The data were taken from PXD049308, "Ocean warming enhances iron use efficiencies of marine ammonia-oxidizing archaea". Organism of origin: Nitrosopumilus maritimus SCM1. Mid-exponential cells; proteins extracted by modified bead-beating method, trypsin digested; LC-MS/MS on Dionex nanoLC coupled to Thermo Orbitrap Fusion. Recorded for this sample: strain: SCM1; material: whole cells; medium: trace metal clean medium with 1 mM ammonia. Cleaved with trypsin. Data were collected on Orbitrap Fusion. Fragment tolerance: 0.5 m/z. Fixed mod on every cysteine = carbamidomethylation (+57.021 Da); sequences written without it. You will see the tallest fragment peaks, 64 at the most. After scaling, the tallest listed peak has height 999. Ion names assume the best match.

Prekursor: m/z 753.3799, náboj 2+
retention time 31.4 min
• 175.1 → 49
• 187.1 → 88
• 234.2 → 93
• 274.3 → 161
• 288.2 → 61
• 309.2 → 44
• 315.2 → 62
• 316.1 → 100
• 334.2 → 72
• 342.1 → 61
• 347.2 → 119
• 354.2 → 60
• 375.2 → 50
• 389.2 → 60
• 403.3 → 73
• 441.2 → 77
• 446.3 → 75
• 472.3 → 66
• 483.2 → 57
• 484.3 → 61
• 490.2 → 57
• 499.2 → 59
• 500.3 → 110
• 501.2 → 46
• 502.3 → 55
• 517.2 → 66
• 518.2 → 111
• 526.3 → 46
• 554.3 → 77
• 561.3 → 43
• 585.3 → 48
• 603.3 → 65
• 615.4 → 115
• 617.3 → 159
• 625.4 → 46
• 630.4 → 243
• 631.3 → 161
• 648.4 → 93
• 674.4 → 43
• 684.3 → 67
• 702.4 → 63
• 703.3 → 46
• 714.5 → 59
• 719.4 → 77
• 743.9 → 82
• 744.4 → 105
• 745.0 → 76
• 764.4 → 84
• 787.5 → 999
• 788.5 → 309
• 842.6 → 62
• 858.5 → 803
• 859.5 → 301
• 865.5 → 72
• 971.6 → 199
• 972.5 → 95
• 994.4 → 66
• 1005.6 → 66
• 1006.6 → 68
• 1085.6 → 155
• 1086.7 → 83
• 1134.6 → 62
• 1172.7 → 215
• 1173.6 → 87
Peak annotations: y2 +SK (234.2) | y3 +L (347.2) | y4 +V (446.3) | y5 +D (561.3) | y7 +PE (787.5) | y8 +A (858.5) | y9 +L (971.6) | y10 +N (1085.6) | y11 +S (1172.7) | b2 +EG (187.1) | b3 +F (334.2) | b6 +SNL (648.4) | b7 +A (719.4) | b3-H2O (316.1) | b4-H2O (403.3) | b5-H2O (517.2) | b5-NH3 (518.2) | b6-H2O (630.4) | b7-NH3 (702.4) | parent-H2O++ (744.4) | y7 13C (788.5) | y8 13C (859.5) | y9 13C (972.5) | y10 13C (1086.7) | y11 13C (1173.6)
Possible peptides: {"EGFSNLAPEDVLSK": "secure, 99%"}
Modifications: none
Chemical formula: C66H104N16O24
Theoretical neutral mass: 1504.7409 Da
Intensity explained: 63%
Backbone bonds with an ion: 10 of 13
Source protein: Endonuclease GajA/Old nuclease/RecF-like AAA domain-containing protein (Nmar_1398, A9A3N2)
Protein positions: 600-613
Observed mass: 1504.745 Da
Order taken from the database: E1-G2, P8-E9, S13-K14